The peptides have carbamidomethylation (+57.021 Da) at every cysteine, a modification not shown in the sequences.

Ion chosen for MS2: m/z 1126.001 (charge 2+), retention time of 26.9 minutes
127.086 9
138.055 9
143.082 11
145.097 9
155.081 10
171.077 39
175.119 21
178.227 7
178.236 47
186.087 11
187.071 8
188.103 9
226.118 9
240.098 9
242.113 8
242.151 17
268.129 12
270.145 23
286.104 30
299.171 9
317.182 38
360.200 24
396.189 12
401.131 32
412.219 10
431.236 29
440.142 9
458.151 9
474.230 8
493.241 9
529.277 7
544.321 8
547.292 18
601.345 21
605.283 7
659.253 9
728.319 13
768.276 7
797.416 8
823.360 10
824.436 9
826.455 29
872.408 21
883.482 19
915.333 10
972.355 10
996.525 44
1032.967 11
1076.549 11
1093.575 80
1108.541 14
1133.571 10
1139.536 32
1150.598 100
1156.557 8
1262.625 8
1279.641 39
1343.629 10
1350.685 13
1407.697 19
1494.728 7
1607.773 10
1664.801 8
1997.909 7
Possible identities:
* GEP(+15.99)GDDGP(+15.99)SGAEGPP(+15.99)GPQGLAGQR (favoured)
Annotation: 127.086 int(GP-CO) | 143.082 int(P(+15.99)G-CO) | 155.081 int(GP) | 171.077 int(P(+15.99)G) | 175.119 y1 | 186.087 int(QG) | 187.071 b2 | 226.118 int(PQ) | 242.151 int(GLA) | 268.129 int(GPP(+15.99)) | 286.104 int(P(+15.99)GD) | 299.171 int(QGL) | 360.200 y3 | 396.189 int(P(+15.99)GPQ) | 401.131 int(P(+15.99)GDD) | 431.236 y4 | 458.151 int(P(+15.99)GDDG) | 493.241 int(PP(+15.99)GPQ) | 544.321 y5 | 601.345 y6 | 826.455 y8 | 883.482 y9 | 972.355 b11 | 996.525 y10 | 1032.967 y22^2 | 1076.549 y11-NH3 | 1093.575 y11 | 1133.571 y12-NH3 | 1150.598 y12 | 1262.625 y13-NH3 | 1279.641 y13 | 1350.685 y14 | 1407.697 y15 | 1494.728 y16 | 1607.773 y17 | 1664.801 y18

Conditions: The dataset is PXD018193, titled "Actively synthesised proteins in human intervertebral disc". Taxonomy: Homo sapiens. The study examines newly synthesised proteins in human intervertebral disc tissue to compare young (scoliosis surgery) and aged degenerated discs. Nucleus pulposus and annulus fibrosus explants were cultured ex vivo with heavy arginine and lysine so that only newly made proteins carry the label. Disc explants cultured 7 days in hypoxia with Arg6/Lys4 SILAC medium; pulverised, GuHCl extraction, ethanol precipitation, TCEP/iodoacetamide, Trypsin/LysC digestion; nanoLC C18 50 cm, Orbitrap Fusion Lumos positive DDA HCD. Experimental condition: material: nucleus pulposus; treatment: ex vivo explant culture with heavy arginine and lysine in hypoxia (1% oxygen); time: 7 days; medium: arginine- and lysine-free alpha-MEM with 10% dialysed FBS, Arg6 and Lys4. Protease for the digest: trypsin. Instrument: Orbitrap Fusion Lumos; fragmentation: HCD.